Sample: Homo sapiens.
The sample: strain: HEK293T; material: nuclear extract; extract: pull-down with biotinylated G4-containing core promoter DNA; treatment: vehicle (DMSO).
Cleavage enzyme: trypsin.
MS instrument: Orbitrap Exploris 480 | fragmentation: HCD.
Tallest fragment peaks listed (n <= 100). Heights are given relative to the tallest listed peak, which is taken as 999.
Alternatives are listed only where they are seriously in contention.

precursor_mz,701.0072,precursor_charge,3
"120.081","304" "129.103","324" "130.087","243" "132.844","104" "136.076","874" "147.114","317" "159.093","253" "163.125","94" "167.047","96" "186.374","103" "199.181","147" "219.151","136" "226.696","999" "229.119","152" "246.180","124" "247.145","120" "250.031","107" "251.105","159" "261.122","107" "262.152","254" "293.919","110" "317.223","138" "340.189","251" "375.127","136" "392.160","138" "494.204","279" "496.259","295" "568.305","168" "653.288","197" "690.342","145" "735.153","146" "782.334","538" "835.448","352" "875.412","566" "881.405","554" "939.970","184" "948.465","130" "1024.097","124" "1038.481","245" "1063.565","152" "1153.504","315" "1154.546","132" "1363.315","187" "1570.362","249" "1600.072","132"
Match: (cam)-KFYPLEIDYGQDEEAVK, low; or K(cam)FYPLEIDYGQDEEAVK, very low
Neutral mass: 2100.000 Da
Ions assigned (best match): y1 147.114, y2 246.180, y3 317.223, y6 690.342, y8 875.412, y9 1038.481, y10 1153.504, b3 496.259, b6 835.448, b8 1063.565, y1-H2O 129.103, y1-NH3 130.087, internal PLE 340.189, internal PLEID 568.305, imm. F 120.081, imm. Y 136.076